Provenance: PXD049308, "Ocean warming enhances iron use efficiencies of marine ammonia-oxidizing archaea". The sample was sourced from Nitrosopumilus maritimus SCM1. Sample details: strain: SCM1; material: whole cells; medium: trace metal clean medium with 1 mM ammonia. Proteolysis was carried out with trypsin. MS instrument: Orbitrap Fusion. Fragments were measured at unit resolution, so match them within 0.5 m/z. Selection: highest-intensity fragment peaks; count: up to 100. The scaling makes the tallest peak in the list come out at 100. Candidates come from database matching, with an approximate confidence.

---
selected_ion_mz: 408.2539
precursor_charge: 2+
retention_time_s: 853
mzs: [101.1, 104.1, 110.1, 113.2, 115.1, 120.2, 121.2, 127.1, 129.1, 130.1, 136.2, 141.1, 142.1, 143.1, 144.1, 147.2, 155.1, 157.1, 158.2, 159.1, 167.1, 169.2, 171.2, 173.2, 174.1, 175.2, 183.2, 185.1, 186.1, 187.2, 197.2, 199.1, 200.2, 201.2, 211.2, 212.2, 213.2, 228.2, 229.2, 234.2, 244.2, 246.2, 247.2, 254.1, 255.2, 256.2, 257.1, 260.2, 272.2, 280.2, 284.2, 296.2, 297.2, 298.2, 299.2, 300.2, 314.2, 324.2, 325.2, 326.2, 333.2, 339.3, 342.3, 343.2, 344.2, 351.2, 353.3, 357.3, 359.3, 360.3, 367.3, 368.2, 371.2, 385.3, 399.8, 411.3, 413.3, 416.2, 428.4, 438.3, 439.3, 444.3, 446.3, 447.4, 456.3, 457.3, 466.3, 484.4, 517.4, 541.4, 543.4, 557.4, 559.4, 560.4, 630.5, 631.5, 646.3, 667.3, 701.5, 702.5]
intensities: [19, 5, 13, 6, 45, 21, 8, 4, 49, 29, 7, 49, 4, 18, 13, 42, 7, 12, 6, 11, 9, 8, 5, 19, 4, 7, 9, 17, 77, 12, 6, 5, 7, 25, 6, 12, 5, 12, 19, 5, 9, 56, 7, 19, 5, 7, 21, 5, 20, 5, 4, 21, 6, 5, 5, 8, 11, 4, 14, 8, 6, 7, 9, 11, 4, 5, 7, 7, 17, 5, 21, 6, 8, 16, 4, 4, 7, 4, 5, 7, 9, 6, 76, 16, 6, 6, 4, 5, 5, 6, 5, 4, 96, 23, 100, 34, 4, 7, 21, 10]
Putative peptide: GGAALSIVK
ID confidence: 99%
Mods: none; Elemental formula: C36H66N10O11; Error: +2.4 ppm; Matched intensity: 50%; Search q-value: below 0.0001; Source protein: Signal recognition particle receptor FtsY (ftsY, A9A593); Organism: Nitrosopumilus maritimus
Annotated peaks:
115.1 → b(2)
129.1 → y(1)-H2O
147.2 → y(1)
186.1 → b(3)
228.2 → y(2)-H2O
229.2 → y(2)-NH3 or a(4)
246.2 → y(2)
257.1 → b(4)
359.3 → y(3)
360.3 → y(3) M+1
428.4 → y(4)-H2O
439.3 → b(6)-H2O
446.3 → y(4)
447.4 → y(4) M+1
541.4 → y(5)-H2O
559.4 → y(5)
560.4 → y(5) M+1
630.5 → y(6)
631.5 → y(6) M+1
701.5 → y(7)
702.5 → y(7) M+1